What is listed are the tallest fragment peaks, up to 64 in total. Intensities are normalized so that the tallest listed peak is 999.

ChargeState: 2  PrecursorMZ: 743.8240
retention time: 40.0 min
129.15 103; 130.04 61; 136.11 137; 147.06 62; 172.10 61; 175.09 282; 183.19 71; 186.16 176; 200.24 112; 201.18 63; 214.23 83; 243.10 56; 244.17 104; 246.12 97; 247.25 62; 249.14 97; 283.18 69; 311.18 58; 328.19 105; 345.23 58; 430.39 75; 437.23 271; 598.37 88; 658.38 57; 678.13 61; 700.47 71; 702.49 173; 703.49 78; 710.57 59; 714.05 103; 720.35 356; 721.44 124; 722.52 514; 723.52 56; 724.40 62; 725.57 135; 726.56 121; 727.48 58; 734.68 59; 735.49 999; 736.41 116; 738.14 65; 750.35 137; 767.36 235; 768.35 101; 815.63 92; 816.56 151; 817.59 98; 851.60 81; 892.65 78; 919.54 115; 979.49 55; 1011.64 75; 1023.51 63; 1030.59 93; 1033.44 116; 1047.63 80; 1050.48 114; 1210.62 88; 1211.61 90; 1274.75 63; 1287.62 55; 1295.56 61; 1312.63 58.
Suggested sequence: (carb)-RYTMGDAPDFDR
Reliability: probable, 85%
PTMs: carbamylation on the N-terminus
Formula: C62H91N19O22S
Monoisotopic mass: 1485.6307 Da
Precursor mass error: +1.9 ppm
Explained intensity: 30%
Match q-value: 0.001
Measured neutral mass: 1485.633 Da
Order not fixed by the main ion series: Y2-T3, M4-D6, A7-D9, F10-D11
Peak identities:
720.35  y6
175.09  y1
437.23  y3
767.36  b6
750.35  b6-NH3
136.11  Imm-Y
721.44  y6 iso1
1033.44  b9-NH3
1050.48  b9
200.24  b1
768.35  b6 iso1
1023.51  y9
1295.56  b11-NH3
172.10  a1
345.23  b2-H2O
1312.63  b11
1287.62  y11

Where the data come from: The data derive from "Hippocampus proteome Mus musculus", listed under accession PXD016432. The material is from Mus musculus. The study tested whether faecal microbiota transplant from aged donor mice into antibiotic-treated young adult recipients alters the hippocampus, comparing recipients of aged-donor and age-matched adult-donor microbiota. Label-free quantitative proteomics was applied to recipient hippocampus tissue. Proteins were cut into peptides with trypsin. Precursors were fragmented using HCD; instrument: Orbitrap Fusion ETD. Fragment tolerance: 0.5 m/z.